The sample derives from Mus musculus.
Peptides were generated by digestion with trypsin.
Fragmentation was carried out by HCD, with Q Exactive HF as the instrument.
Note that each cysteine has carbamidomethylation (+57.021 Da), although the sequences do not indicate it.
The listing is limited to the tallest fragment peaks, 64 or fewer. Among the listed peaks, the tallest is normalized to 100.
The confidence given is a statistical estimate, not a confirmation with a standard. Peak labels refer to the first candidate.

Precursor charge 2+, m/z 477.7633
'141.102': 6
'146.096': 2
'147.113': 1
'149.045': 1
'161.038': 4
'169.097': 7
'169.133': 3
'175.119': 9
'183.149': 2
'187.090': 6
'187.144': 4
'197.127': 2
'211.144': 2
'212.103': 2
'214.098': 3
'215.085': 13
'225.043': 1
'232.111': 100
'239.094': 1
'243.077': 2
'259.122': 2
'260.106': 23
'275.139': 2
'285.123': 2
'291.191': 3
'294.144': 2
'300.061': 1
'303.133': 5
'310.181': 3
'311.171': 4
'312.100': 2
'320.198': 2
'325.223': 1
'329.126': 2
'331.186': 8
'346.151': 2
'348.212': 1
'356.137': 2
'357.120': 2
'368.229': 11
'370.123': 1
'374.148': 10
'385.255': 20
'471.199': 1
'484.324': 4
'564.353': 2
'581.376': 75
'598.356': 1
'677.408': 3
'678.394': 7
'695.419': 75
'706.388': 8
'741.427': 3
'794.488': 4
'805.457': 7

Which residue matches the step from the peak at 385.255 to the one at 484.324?
The gap comes to 99.069. The residue that fits is valine (V), residue mass 99.068.

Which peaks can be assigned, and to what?
a2 = 232.111 | y5 = 581.376 | y6 = 695.419 | b2 = 260.106 | y3 = 385.255 | y3-17 = 368.229 | b3 = 374.148 | y1 = 175.119 | y6-17 = 678.394 | y4 = 484.324 | y7 = 794.488 | internal VNP = 311.171 | internal PV-28 = 169.133 | y5(2+) = 291.191 | internal PI = 211.144 | internal PI-28 = 183.149 | b3-17 = 357.120 | b3-18 = 356.137 | internal PV = 197.127 | internal NP = 212.103 | a3 = 346.151 | y5-17 = 564.353 | y6(2+) = 348.212 | b4 = 471.199

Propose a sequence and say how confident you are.
CVNPVPIR
Reliability: high